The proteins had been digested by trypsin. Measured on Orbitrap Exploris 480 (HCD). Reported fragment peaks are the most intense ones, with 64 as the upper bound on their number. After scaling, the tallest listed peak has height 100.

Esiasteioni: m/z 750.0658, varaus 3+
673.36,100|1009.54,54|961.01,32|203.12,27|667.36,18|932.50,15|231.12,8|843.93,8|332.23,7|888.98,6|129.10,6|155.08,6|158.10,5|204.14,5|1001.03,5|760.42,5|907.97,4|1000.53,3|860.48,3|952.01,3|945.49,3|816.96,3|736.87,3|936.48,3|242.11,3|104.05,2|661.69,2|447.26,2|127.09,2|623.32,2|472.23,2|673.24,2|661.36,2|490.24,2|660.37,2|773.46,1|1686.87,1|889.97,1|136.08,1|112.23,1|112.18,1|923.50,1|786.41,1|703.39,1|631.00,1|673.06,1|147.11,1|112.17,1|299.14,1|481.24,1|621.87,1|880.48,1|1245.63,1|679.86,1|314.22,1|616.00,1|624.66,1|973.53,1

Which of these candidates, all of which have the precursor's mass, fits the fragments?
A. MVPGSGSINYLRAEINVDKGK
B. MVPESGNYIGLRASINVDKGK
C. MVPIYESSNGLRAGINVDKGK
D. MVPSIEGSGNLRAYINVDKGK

The answer is A, MVPGSGSINYLRAEINVDKGK.

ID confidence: very high
Peak assignments: imm. M = 104.05, internal PG-CO = 127.09, y1-H2O = 129.10, imm. Y = 136.08, y1 = 147.11, internal PG = 155.08, a2 = 203.12, y2 = 204.14, b2 = 231.12, internal PGS = 242.11, y3 = 332.23, y4 = 447.26, b5 = 472.23, y11 2+ = 621.87, y6 = 660.37, y19 3+ = 673.36, y12 2+ = 703.39, y13 2+ = 760.42, y7 = 773.46, b15-NH3 2+ = 786.41, y14 2+ = 816.96, y15 2+ = 860.48, y16-NH3 2+ = 880.48, y16 2+ = 888.98, y17-H2O 2+ = 923.50, y17 2+ = 932.50, y18-H2O 2+ = 952.01, y18 2+ = 961.01, y9 = 973.53, y19-H2O 2+ = 1000.53, y19-NH3 2+ = 1001.03, y19 2+ = 1009.54